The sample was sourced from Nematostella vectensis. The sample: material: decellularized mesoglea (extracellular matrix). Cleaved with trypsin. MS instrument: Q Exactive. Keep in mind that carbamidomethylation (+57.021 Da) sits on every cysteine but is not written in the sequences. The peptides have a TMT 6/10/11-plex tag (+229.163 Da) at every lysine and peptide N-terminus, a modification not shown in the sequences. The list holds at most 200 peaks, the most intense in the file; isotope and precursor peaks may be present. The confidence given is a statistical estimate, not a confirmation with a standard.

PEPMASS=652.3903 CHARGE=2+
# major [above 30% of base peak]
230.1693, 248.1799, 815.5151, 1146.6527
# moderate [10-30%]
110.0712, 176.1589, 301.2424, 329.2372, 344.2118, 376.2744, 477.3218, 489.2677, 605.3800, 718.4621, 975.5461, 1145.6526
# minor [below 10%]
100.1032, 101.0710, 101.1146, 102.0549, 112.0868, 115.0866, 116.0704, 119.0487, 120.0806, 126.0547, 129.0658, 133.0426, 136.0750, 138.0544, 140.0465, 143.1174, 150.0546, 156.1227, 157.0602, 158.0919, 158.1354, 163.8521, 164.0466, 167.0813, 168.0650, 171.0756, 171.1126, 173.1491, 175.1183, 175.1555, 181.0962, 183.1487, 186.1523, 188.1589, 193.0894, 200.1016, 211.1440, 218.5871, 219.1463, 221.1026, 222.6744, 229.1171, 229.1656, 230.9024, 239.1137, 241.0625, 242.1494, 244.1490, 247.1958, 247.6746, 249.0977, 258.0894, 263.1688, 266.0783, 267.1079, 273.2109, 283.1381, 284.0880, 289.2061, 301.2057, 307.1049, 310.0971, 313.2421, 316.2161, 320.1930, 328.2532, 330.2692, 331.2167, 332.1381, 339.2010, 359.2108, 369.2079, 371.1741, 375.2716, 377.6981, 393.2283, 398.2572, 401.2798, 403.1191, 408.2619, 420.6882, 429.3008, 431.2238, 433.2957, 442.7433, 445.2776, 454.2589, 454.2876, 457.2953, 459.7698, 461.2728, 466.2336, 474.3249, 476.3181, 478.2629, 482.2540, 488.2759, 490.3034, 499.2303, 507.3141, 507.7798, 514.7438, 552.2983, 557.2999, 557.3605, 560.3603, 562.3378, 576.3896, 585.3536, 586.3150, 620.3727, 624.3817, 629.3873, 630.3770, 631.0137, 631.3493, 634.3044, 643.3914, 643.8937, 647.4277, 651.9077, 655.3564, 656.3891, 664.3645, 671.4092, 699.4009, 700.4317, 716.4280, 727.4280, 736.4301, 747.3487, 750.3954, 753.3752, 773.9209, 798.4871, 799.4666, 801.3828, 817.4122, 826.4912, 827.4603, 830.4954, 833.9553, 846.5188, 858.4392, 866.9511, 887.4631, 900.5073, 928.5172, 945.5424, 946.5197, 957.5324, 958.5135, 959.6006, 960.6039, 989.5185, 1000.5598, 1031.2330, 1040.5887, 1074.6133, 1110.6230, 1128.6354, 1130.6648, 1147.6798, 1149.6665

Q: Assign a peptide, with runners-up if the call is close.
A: {"VCPLQTK": "firm, 99%"}

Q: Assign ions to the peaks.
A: 230.1693 = cleaved tag, 815.5151 = y5, 329.2372 = b1, 477.3218 = y2, 376.2744 = y1, 975.5461 = y6, 489.2677 = b2, 301.2424 = a1, 605.3800 = y3, 718.4621 = y4, 461.2728 = a2, 827.4603 = b5, 699.4009 = b4, 371.1741 = internal CPL, 671.4092 = a4, 928.5172 = b6, 339.2010 = internal PLQ, 643.3914 = precursor-H2O++, 488.2759 = y6++, 799.4666 = a5, 499.2303 = internal CPLQ, 133.0426 = immonium C(cam), 101.0710 = immonium Q, 958.5135 = y6-NH3, 408.2619 = y5++, 957.5324 = y6-H2O, 798.4871 = y5-NH3, 586.3150 = b3

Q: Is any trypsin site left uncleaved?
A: Zero missed sites.